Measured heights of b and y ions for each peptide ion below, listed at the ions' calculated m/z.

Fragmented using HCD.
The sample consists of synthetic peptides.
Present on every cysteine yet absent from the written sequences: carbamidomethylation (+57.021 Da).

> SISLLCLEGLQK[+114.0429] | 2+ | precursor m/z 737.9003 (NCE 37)
201.123 999 b2
261.156 909 y1
288.155 579 b3
389.214 529 y2
401.239 130 b4
502.298 190 y3
514.324 40 b5
559.320 380 y4
674.354 10 b6
688.362 150 y5
801.446 120 y6
961.477 150 y7
1074.561 80 y8
1187.645 10 y9
1274.677 30 y10

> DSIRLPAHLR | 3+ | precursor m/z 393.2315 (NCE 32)
175.119 619 y1
203.066 100 b2
213.135 559 y3²⁺
236.629 210 b4²⁺
248.653 10 y4²⁺
288.203 769 y2
293.171 60 b5²⁺
297.180 180 y5²⁺
341.698 20 b6²⁺
353.722 40 y6²⁺
425.262 999 y3
431.772 310 y7²⁺
472.251 889 b4
488.314 789 y8²⁺
496.299 679 y4
531.830 559 y9²⁺
585.336 659 b5
593.352 659 y5
706.436 150 y6
753.425 360 b7

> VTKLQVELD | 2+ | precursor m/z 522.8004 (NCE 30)
134.045 520 y1
201.123 333 b2
247.129 999 y2
329.218 42 b3
335.218 83 b6²⁺
376.171 42 y3
399.740 270 b7²⁺
442.302 146 b4
456.282 42 b8²⁺
475.240 62 y4
570.361 333 b5
669.429 312 b6
798.472 749 b7
844.477 333 y7
911.556 62 b8
945.525 312 y8

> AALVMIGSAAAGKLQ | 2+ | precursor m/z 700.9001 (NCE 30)
143.081 70 b2
147.076 350 y1
256.166 999 b3
260.160 230 y2
355.234 639 b4
388.255 160 y3
445.277 430 y4
486.274 609 b5
516.314 330 y5
523.787 20 y11²⁺
573.321 10 y12²⁺
587.351 350 y6
599.359 180 b6
656.380 360 b7
658.388 170 y7
743.412 30 b8
745.420 220 y8
802.442 909 y9
814.449 40 b9
885.486 40 b10
915.526 380 y10
956.523 20 b11
1013.545 10 b12
1046.566 410 y11
1145.635 80 y12
1254.724 50 b14

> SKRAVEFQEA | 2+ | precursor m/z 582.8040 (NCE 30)
219.098 170 y2
347.156 90 y3
372.235 100 b3
409.730 220 b7²⁺
473.759 859 b8²⁺
494.225 70 y4
538.280 999 b9²⁺
542.341 340 b5
671.383 759 b6
818.452 569 b7
946.510 759 b8
949.474 50 y8

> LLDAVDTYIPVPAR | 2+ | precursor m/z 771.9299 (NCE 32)
175.119 150 y1
227.175 230 b2
246.156 20 y2
342.202 350 b3
343.209 350 y3
413.239 220 b4
442.277 30 y4
512.308 60 b5
539.330 999 y5
627.335 40 b6
652.414 330 y6
815.477 310 y7
891.446 40 b8
916.525 390 y8
1031.552 829 y9
1130.620 310 y10
1201.658 200 y11
1316.684 360 y12

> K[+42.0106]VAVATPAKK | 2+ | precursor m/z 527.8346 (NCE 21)
147.113 40 y1
270.181 529 b2
341.218 250 b3
440.287 150 b4
443.298 100 y4
511.324 30 b5
544.345 70 y5
612.372 40 b6
615.382 290 y6
714.451 260 y7
785.488 999 y8
884.556 30 y9
908.556 30 b9

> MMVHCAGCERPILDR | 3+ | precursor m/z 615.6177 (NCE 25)
175.119 230 y1
263.088 420 b2
362.157 80 b3
385.238 60 y6²⁺
449.759 20 y7²⁺
499.216 160 b4
558.285 120 y9²⁺
593.803 240 y10²⁺
613.367 90 y5
616.743 50 b10²⁺
659.246 60 b5
673.819 879 y11²⁺
730.283 40 b6
742.348 999 y12²⁺
778.354 40 b13²⁺
791.883 629 y13²⁺
835.867 200 b14²⁺
857.403 190 y14²⁺

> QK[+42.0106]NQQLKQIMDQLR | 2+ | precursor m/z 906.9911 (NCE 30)
175.119 430 y1
288.203 100 y2
299.171 390 b2
413.214 300 b3
416.262 999 y3
531.289 340 y4
541.273 260 b4
636.858 20 y10²⁺
662.329 609 y5
669.331 90 b5
700.888 40 y11²⁺
757.909 370 y12²⁺
775.413 619 y6
782.416 100 b6
842.962 190 y13²⁺
903.472 969 y7
910.510 90 b7
1031.567 769 y8
1038.569 70 b8
1144.651 569 y9
1151.653 70 b9
1272.709 360 y10
1397.721 70 b11
1400.768 170 y11
1514.811 300 y12

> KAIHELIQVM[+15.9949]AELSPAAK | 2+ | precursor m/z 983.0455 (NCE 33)
147.113 150 y1
200.139 110 b2
218.150 280 y2
289.187 70 y3
313.223 90 b3
386.240 999 y4
450.282 220 b4
473.272 360 y5
516.814 60 b9²⁺
586.356 140 y6
590.331 70 b10²⁺
625.850 40 b11²⁺
690.371 90 b12²⁺
692.409 330 b6
715.398 90 y7
746.913 30 b13²⁺
758.408 30 y14²⁺
786.436 120 y8
790.429 20 b14²⁺
805.493 290 b7
826.937 90 y15²⁺
918.998 150 y17²⁺
933.552 180 b8
1032.620 190 b9
1160.598 90 y11
1179.655 20 b10
1250.693 30 b11
1273.682 90 y12
1379.735 60 b12
1492.819 40 b13
1515.809 100 y14
1579.851 30 b14
1652.868 20 y15